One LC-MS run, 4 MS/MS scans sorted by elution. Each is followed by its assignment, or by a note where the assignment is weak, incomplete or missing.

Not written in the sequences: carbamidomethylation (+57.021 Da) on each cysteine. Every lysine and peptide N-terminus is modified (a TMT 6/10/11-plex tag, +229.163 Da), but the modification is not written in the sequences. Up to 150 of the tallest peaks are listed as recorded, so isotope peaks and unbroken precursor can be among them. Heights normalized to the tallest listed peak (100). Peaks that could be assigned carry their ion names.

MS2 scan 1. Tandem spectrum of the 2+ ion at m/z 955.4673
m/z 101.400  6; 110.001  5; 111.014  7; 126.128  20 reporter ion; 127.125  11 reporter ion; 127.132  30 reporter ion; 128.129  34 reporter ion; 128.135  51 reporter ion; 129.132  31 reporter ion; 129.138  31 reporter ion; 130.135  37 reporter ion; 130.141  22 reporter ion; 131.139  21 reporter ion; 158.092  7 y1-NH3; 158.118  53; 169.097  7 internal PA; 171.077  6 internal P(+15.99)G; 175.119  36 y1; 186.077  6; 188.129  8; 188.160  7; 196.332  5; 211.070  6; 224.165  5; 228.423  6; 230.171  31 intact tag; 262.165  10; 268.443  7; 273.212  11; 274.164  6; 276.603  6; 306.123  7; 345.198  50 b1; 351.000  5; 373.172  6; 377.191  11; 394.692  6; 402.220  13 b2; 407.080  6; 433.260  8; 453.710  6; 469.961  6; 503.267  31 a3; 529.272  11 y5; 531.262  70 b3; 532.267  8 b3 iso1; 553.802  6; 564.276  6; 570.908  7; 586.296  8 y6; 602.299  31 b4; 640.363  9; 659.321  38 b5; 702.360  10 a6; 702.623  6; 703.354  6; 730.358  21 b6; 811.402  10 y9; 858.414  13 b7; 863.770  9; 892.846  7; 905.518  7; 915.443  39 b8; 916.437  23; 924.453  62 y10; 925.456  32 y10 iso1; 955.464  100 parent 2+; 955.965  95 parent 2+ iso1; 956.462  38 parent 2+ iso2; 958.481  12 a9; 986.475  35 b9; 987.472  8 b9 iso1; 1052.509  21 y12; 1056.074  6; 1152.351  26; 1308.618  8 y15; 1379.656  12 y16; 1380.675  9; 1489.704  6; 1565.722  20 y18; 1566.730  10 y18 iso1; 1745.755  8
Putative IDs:
- DGEAGAQGAP(+15.99)GPAGPAGER (favoured, 75%)

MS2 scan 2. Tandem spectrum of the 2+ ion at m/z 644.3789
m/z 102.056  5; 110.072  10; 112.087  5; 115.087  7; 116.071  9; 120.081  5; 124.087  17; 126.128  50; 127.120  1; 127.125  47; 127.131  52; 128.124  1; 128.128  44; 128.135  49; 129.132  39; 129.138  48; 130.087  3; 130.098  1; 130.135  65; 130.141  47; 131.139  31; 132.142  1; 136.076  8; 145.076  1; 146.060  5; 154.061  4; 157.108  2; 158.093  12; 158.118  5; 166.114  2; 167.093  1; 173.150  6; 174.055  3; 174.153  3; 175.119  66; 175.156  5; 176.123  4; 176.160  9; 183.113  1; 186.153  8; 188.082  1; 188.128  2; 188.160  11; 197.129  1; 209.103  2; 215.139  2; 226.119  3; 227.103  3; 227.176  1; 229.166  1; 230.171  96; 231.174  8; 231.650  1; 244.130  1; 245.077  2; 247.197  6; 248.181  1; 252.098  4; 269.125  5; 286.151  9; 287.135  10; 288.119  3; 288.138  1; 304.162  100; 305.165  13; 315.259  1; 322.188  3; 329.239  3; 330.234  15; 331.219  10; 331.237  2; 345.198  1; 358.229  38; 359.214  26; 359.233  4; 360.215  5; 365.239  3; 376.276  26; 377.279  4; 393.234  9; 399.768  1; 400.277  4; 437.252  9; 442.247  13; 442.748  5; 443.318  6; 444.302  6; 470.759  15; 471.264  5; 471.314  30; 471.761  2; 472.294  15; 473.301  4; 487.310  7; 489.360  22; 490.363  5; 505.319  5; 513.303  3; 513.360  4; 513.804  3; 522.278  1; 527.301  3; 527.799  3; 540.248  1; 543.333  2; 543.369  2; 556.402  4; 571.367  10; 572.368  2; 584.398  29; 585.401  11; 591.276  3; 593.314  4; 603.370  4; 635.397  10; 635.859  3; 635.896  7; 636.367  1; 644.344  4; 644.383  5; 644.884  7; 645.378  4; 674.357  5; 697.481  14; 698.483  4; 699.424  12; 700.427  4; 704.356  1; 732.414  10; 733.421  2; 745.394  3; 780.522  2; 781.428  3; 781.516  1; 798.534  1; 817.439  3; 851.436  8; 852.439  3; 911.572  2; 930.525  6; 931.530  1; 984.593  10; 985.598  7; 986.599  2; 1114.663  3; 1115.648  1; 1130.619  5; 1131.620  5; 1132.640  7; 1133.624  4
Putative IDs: no confident match

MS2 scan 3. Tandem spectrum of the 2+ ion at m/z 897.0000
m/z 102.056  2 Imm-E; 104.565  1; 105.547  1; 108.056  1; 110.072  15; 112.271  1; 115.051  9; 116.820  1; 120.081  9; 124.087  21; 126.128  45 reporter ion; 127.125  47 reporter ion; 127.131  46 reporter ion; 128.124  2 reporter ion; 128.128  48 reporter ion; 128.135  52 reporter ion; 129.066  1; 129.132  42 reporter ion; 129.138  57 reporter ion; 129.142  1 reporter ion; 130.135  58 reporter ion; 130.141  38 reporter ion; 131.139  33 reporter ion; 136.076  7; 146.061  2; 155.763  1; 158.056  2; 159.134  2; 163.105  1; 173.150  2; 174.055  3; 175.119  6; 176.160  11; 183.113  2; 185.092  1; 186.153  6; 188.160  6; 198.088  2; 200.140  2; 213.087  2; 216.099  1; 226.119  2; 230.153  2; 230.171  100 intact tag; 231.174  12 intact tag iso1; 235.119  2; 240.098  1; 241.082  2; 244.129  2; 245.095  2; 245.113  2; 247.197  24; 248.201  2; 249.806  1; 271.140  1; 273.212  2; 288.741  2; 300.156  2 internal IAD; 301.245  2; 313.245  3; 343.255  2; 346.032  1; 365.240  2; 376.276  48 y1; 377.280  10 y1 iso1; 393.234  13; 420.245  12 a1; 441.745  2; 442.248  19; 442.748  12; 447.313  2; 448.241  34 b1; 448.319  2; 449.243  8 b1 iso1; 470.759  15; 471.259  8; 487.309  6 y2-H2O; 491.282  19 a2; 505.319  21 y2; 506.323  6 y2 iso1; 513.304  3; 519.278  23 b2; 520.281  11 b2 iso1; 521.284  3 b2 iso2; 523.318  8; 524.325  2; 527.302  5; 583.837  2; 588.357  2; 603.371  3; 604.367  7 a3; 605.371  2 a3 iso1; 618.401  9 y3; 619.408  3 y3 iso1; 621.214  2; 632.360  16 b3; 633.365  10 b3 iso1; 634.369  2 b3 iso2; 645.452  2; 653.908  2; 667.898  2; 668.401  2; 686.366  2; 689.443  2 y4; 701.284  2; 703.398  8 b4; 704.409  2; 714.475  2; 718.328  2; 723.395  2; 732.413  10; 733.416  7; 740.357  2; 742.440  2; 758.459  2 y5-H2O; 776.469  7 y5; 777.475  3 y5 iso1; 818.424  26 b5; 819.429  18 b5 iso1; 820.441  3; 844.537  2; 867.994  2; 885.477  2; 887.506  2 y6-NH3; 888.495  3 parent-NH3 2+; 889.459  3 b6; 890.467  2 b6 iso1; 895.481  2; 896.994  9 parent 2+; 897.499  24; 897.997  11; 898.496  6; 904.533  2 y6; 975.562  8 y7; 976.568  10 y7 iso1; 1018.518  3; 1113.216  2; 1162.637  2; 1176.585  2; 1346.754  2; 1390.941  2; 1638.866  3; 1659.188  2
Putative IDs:
- W(+31.99)AIADAQSAIEK (probable, 90%)

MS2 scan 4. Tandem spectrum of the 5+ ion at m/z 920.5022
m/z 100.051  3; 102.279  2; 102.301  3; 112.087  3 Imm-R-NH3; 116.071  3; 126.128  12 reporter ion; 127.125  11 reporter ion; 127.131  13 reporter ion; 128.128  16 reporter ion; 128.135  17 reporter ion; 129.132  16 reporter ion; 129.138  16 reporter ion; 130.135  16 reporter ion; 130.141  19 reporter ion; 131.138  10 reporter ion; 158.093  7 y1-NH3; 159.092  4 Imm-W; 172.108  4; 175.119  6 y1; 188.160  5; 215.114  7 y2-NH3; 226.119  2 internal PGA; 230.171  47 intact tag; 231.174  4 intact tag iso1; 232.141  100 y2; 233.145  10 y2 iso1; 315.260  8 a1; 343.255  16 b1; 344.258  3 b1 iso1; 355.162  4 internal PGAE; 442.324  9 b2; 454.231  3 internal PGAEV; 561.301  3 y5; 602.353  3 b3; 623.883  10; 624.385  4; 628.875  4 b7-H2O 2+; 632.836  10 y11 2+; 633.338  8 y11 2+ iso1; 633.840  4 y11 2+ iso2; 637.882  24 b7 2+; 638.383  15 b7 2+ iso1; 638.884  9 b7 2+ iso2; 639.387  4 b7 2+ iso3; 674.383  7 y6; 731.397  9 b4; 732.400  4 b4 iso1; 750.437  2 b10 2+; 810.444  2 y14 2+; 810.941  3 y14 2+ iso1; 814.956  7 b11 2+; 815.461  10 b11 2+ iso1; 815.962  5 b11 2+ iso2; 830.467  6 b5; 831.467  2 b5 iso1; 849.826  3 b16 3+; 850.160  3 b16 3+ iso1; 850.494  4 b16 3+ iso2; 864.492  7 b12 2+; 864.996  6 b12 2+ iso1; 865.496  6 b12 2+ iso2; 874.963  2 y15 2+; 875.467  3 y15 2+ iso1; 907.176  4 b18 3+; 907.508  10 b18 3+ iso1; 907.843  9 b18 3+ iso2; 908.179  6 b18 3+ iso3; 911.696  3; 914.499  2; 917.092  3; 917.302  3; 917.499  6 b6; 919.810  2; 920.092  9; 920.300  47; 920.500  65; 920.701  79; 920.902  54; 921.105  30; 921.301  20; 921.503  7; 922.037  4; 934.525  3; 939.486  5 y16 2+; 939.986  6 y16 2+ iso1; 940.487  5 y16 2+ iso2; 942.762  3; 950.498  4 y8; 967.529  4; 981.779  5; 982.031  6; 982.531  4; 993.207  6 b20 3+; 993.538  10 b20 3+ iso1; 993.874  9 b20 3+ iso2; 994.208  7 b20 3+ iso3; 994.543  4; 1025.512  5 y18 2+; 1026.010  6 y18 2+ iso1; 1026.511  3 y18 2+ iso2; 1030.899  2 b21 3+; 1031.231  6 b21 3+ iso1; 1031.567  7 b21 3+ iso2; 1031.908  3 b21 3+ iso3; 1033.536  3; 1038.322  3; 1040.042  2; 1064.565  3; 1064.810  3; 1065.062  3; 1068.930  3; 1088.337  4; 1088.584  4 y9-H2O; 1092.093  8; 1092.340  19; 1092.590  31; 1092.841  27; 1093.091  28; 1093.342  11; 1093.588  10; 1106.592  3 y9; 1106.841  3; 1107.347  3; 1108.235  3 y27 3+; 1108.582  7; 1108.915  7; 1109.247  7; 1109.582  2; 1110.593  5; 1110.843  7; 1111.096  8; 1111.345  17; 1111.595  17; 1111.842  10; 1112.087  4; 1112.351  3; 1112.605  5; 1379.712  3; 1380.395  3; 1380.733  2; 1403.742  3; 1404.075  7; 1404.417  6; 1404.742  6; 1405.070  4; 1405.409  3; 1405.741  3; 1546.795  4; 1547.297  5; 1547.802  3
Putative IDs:
- LVCEVSKPGAEVIWYKGDEEIIETGRFEILTDGR picked at isotope +2 (secure, 99%)

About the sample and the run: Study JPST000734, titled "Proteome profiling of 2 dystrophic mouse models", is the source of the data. The sample was obtained from Mus musculus. Conditions of this sample: strain: C57BL/6 background; material: tibialis anterior muscle; health: mixed: healthy and Duchenne muscular dystrophy models; time: 80 weeks of age; multiplexed genotypes: wild type, mdx, mdx52 (3 mice each); fraction: IEF fraction 43. The protease used was trypsin. Instrument: Q Exactive, HCD.